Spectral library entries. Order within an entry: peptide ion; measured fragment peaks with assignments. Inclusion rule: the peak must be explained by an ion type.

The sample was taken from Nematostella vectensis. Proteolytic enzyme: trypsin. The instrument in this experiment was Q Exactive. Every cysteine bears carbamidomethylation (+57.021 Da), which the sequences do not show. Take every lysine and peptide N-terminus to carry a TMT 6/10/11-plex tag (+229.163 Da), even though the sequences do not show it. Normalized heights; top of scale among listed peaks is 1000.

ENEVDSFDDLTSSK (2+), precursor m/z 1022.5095
<peaks>
1) 120.081 42 <imm. F>
2) 230.170 1000 <tag ion>
3) 331.217 117 <a1>
4) 359.212 214 <b1>
5) 376.274 272 <y1>
6) 463.307 161 <y2>
7) 473.254 111 <b2>
8) 550.339 191 <y3>
9) 574.301 127 <a3>
10) 602.296 288 <b3>
11) 651.386 137 <y4>
12) 673.371 45 <a4>
13) 701.364 139 <b4>
14) 764.468 206 <y5>
15) 816.391 342 <b5>
16) 879.495 173 <y6>
17) 903.423 62 <b6>
18) 994.520 58 <y7>
19) 1050.491 43 <b7>
20) 1141.581 34 <y8>
21) 1165.516 102 <b8>
22) 1228.625 126 <y9>
23) 1280.545 151 <b9>
24) 1343.638 46 <y10>
25) 1393.621 34 <b10>
</peaks>
Estimated probability: 99%

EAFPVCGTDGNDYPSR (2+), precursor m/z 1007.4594
<peaks>
1) 112.087 46 <imm. R-NH3>
2) 120.080 36 <imm. F>
3) 133.042 33 <imm. C(cam)>
4) 136.075 66 <imm. Y>
5) 158.092 38 <y1-NH3>
6) 169.133 56 <int. PV-CO>
7) 175.118 219 <y1>
8) 185.091 32 <int. PS>
9) 197.128 35 <int. PV>
10) 230.169 483 <tag ion>
11) 245.123 50 <y2-NH3>
12) 331.216 211 <a1>
13) 342.175 207 <y3-NH3>
14) 357.157 38 <int. PVC>
15) 359.212 553 <b1>
16) 402.253 195 <a2>
17) 430.248 789 <b2>
18) 504.254 35 <y4-H2O>
19) 505.235 47 <y4-NH3>
20) 522.265 1000 <y4>
21) 549.321 319 <a3>
22) 577.315 650 <b3>
23) 637.287 30 <y5>
24) 674.368 68 <b4>
25) 745.442 49 <a5>
26) 773.436 101 <b5>
27) 808.354 380 <y7>
28) 933.463 44 <b6>
29) 1081.449 51 <y10>
30) 1206.559 74 <b9>
31) 1241.476 70 <y11>
32) 1437.598 189 <y13>
33) 1492.656 59 <b12>
</peaks>
Estimated probability: 99%

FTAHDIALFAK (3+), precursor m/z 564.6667
<peaks>
1) 110.071 337 <imm. H>
2) 111.072 19 <imm. H+i>
3) 120.080 51 <imm. F>
4) 157.133 12 <int. IA-CO>
5) 185.128 12 <int. IA>
6) 201.122 22 <int. DI-CO>
7) 229.117 14 <int. DI>
8) 230.169 118 <tag ion>
9) 253.092 43 <int. HD>
10) 376.273 129 <y1>
11) 377.237 15 <b1>
12) 447.310 180 <y2>
13) 478.283 43 <b2>
14) 521.326 21 <a3>
15) 531.309 16 <b3-H2O>
16) 549.320 222 <b3>
17) 594.378 195 <y3>
18) 658.384 40 <y10^2>
19) 686.379 193 <b4>
20) 707.461 78 <y4>
21) 773.410 17 <a5>
22) 778.498 78 <y5>
23) 783.394 13 <b5-H2O>
24) 801.405 1000 <b5>
25) 886.494 103 <a6>
26) 891.583 18 <y6>
27) 914.489 128 <b6>
28) 985.525 115 <b7>
</peaks>
Estimated probability: 99%

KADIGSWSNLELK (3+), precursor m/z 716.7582
<peaks>
1) 159.091 169 <imm. W>
2) 230.169 1000 <tag ion>
3) 376.274 412 <y1>
4) 489.358 180 <y2>
5) 618.400 151 <y3>
6) 643.362 75 <b8-H2O^2>
7) 652.371 104 <b8^2>
8) 731.483 74 <y4>
9) 773.488 418 <b3>
10) 845.524 51 <y5>
11) 932.557 112 <y6>
12) 943.596 93 <b5>
13) 1030.624 178 <b6>
14) 1399.768 48 <b9-H2O>
15) 1417.779 165 <b9>
</peaks>
Estimated probability: 99%

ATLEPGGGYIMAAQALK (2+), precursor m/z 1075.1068
<peaks>
1) 136.075 121 <imm. Y>
2) 230.169 959 <tag ion>
3) 273.211 104 <a1>
4) 301.206 329 <b1>
5) 374.259 51 <a2>
6) 376.274 607 <y1>
7) 384.244 41 <b2-H2O>
8) 402.253 354 <b2>
9) 432.187 71 <int. PGGGY>
10) 487.342 133 <a3>
11) 489.358 210 <y2>
12) 497.328 43 <b3-H2O>
13) 515.337 372 <b3>
14) 545.271 59 <int. PGGGYI>
15) 560.394 220 <y3>
16) 616.384 281 <a4>
17) 644.379 1000 <b4>
18) 688.452 180 <y4>
19) 753.420 50 <y13^2>
20) 759.489 191 <y5>
21) 830.524 166 <y6>
22) 912.495 80 <b8>
23) 961.566 164 <y7>
24) 1188.643 111 <b10>
25) 1319.684 86 <b11>
26) 1351.756 75 <y11>
27) 1390.712 90 <b12>
28) 1408.782 45 <y12>
29) 1461.754 69 <b13>
30) 1505.828 647 <y13>
31) 1589.813 53 <b14>
32) 1616.852 59 <y14-H2O>
33) 1634.861 62 <y14>
34) 1660.852 65 <b15>
35) 1849.009 41 <y16>
</peaks>
Estimated probability: 99%

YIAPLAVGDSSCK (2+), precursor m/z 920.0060
<peaks>
1) 136.075 45 <imm. Y>
2) 183.148 48 <int. PL-CO>
3) 211.143 36 <int. PL>
4) 230.169 1000 <tag ion>
5) 282.180 86 <int. IAP>
6) 353.218 20 <int. APLA>
7) 365.237 207 <a1>
8) 376.274 178 <y1>
9) 393.232 687 <b1>
10) 478.321 146 <a2>
11) 506.315 511 <b2>
12) 536.304 91 <y2>
13) 549.358 73 <a3>
14) 577.352 475 <b3>
15) 623.336 65 <y3>
16) 674.406 28 <b4>
17) 710.367 327 <y4>
18) 759.491 33 <a5>
19) 787.489 74 <b5>
20) 825.392 37 <y5>
21) 858.526 96 <b6>
22) 882.415 217 <y6>
23) 957.594 51 <b7>
24) 981.482 123 <y7>
25) 1052.518 115 <y8>
26) 1129.639 51 <b9>
27) 1165.603 24 <y9>
28) 1262.656 287 <y10>
29) 1333.697 101 <y11>
30) 1446.772 36 <y12>
</peaks>
Estimated probability: 99%